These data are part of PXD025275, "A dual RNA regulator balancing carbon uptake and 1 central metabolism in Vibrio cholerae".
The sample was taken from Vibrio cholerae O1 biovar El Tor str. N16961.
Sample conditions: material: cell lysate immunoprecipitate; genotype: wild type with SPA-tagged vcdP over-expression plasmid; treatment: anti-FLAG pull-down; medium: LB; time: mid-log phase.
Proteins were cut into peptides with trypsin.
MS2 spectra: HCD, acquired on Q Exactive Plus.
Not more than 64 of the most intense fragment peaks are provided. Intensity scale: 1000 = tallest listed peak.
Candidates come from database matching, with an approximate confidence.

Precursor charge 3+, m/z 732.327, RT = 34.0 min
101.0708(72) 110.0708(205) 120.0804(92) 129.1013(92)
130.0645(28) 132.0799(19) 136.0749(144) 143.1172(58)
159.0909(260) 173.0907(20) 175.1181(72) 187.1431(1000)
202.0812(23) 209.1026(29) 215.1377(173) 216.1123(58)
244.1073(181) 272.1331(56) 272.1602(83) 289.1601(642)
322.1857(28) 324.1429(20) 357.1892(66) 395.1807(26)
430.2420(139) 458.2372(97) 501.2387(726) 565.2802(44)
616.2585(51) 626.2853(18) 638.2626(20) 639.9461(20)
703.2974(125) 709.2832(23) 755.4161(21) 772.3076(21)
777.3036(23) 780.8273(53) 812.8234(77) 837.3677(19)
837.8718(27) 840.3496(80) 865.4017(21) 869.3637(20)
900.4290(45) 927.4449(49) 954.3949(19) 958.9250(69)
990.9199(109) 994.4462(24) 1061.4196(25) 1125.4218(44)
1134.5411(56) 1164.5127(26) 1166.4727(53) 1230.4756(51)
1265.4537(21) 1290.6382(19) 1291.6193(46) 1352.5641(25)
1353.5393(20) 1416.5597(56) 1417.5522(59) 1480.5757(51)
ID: TIGWIAHWNEM(ox)HSDPDNR
Conf.: 0.99
Calculated mass: 2193.9650 Da
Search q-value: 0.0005
Protein: Citrate synthase (VC_2092, Q9KQA8)
Position in protein: 391-408
Protein's organism: Vibrio cholerae
Neutral mass: 2193.959 Da
Stretches of unproven order: T1-I2, N9-M11, P15-D16
Interpreted peaks: 110.0708 immonium H, 159.0909 immonium W, 175.1181 y1, 187.1431 a2, 209.1026 internal AH, 215.1377 b2, 216.1123 internal GW-CO, 244.1073 internal GW, 272.1331 y2-NH3, 272.1602 b3, 289.1601 y2, 322.1857 internal IAH, 324.1429 internal HW, 357.1892 internal IGW, 395.1807 internal AHW, 430.2420 a4, 458.2372 b4, 501.2387 y4, 616.2585 y5, 703.2974 y6, 777.3036 y12^2, 780.8273 y13-CH4SO^2, 812.8234 y13^2, 837.3677 y14-CH4SO^2, 837.8718 y14-CH4SO^2 M+1, 840.3496 y7, 869.3637 y14^2, 958.9250 y16-CH4SO^2, 990.9199 y16^2, 1166.4727 y10-CH4SO, 1230.4756 y10, 1291.6193 b11-CH4SO, 1416.5597 y11, 1417.5522 y11 M+1